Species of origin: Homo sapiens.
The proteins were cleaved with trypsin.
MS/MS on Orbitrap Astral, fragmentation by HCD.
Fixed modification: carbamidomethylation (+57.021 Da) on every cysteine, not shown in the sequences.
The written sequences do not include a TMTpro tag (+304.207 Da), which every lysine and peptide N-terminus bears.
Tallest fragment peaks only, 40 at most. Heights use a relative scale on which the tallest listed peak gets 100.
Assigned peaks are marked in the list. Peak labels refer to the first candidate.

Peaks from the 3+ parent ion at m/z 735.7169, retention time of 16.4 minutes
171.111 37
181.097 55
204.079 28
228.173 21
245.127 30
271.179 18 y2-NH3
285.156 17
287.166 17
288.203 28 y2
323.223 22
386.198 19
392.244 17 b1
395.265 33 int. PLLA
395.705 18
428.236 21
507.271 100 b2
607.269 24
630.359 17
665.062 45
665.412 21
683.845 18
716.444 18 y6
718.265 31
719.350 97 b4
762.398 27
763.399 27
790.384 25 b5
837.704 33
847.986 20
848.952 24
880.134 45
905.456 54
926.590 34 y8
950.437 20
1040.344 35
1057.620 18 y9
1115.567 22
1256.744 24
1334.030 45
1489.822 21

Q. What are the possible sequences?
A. SDPDACPTMPLLAMLLR
Estimated confidence: very strong, 99%

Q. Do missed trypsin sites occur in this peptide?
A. There are none.